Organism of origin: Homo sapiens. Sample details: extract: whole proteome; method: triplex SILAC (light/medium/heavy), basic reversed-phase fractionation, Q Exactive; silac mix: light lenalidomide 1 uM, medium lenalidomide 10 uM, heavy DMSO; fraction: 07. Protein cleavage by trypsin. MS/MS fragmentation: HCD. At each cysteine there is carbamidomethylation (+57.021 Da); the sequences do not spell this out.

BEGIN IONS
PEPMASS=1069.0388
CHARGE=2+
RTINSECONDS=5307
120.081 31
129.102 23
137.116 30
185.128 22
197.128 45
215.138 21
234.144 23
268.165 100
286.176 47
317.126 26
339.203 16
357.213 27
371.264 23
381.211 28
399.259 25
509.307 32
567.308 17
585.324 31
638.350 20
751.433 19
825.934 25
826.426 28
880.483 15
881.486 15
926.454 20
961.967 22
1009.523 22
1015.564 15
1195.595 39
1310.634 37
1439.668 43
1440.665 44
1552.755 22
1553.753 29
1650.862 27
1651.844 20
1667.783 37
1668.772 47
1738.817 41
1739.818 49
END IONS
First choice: LTALADLEDWEELEKFSK (prob. 0.99)
Mods: none | Formula: C97H149N21O33 | Calculated monoisotopic mass: 2136.0627 Da | Error: +0.2 ppm | Matched intensity: 84% | Bond coverage: 15 of 17 | From protein: Vacuolar protein sorting-associated protein 16 homolog (VPS16, Q9H269) | Position in protein: 731-748 | Precursor neutral mass: 2136.063 Da | Stretches of unproven order: L1-T2, S17-K18
What each peak is:
268.17 b3-18
1739.82 b15-17
286.18 b3
1668.77 y13 iso1
197.13 b2-18
1440.67 y11 iso1
1439.67 y11
1738.82 y14
1195.60 y9
1310.63 y10
1667.78 y13
509.31 y4
120.08 Imm-F
585.32 b6
1553.75 y12 iso1
381.21 y3
357.21 int(TALA)
399.26 b4
371.26 a4
234.14 y2
129.10 y1-18
1009.52 y8
1552.76 y12
185.13 int(AL)
961.97 y16(2+)
215.14 b2
926.45 y15(2+)
638.35 y5
751.43 y6
567.31 b6-18
881.49 y7 iso1
880.48 y7